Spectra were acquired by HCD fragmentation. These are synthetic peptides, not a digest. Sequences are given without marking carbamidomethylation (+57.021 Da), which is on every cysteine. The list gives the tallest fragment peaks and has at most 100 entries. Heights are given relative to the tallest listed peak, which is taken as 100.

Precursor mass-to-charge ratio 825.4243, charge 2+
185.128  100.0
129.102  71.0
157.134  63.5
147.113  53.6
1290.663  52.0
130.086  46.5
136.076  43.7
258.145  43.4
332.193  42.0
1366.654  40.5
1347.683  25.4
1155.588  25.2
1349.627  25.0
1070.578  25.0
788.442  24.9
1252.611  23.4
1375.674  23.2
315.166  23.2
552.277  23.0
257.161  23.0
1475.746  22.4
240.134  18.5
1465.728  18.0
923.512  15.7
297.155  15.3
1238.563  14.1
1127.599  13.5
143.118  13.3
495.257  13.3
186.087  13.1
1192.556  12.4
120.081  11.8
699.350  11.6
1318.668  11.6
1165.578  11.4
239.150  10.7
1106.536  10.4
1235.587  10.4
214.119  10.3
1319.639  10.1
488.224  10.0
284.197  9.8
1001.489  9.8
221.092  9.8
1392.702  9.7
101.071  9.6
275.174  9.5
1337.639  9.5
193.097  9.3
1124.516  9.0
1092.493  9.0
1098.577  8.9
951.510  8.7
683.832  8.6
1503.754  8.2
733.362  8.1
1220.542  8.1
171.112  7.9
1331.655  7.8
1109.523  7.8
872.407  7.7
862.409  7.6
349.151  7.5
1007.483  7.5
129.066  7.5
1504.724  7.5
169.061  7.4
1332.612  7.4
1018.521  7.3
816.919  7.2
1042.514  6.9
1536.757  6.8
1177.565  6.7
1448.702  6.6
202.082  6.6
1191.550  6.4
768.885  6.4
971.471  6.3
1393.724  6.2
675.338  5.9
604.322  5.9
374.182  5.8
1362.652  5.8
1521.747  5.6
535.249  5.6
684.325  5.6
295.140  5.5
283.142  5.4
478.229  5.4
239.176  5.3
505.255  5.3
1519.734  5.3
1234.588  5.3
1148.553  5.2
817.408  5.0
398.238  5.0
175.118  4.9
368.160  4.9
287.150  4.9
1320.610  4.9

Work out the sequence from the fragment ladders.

The neutral mass is 1648.834 Da for the 2+ precursor at m/z 825.4243.

The y-ion series, read from the C-terminus, with a start of 19.018 (water plus a proton):
y1 147.113: +128.095 = K
y2 275.174: +128.061 = Q
y3 332.193: +57.019 = G
y4 495.257: +163.064 = Y
y5 552.277: +57.020 = G
y6 699.350: +147.073 = F
y7 862.409: +163.059 = Y
y8 1018.521: +156.112 = R
y9 1165.578: +147.057 = F
y10 1252.611: +87.033 = S
y11 1366.654: +114.043 = N
y12 1465.728: +99.074 = V
y13 1536.757: +71.029 = A
Final y -> MH+: 113.08 = L/I

From the N-terminus, the b series, with one proton (1.007) as its origin:
b2 185.128: +184.121 = a gap (could be A + L/I, in either order)
b3 284.197: +99.069 = V
b4 398.238: +114.041 = N
b? 788.442: +390.204 = an open gap
b? 951.510: +163.068 = Y
b? 1098.577: +147.067 = F
b? 1155.588: +57.011 = G
b? 1318.668: +163.080 = Y
b? 1375.674: +57.006 = G
How far from the last b ion to MH+ minus water? 256.16 = a gap (could be K + Q, in either order)

The peptide assignment is LAVNSFRYFGYGQK, for which the calculated mass is 1648.836 Da. Note that the steps do not separate L from I.

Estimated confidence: confident
Interpreted peaks: 185.13 b2, 129.10 y1-H2O, 157.13 a2, 147.11 y1, 1290.66 a11, 130.09 y1-NH3, 136.08 imm. Y, 258.15 y2-NH3, 332.19 y3, 1366.65 y11, 1347.68 a12, 1155.59 b10, 1349.63 y11-NH3, 1070.58 a9, 788.44 b7, 1252.61 y10, 1375.67 b12, 315.17 y3-NH3, 552.28 y5, 257.16 y2-H2O, 1475.75 a13, 1465.73 y12, 923.51 a8, 1127.60 a10, 143.12 int. AV-CO, 495.26 y4, 186.09 int. GQ, 120.08 imm. F, 699.35 y6, 1318.67 b11, 1165.58 y9, 1235.59 y10-NH3, 214.12 int. VN, 284.20 b3, 1001.49 y8-NH3, 221.09 int. GY, 101.07 imm. Q, 275.17 y2, 193.10 int. GY-CO, 1098.58 b9, 951.51 b8, 683.83 y11²⁺, 1503.75 b13, 733.36 y12²⁺, 171.11 int. AV, 862.41 y7, 349.15 int. NSF, 1018.52 y8, 816.92 parent-NH3²⁺, 1536.76 y13, 1448.70 y12-NH3, 202.08 int. NS, 768.89 y13²⁺, 535.25 y5-NH3, 478.23 y4-NH3, 505.26 int. NSFR, 1519.73 y13-NH3, 1234.59 y10-H2O, 1148.55 y9-NH3, 398.24 b4, 368.16 int. YFG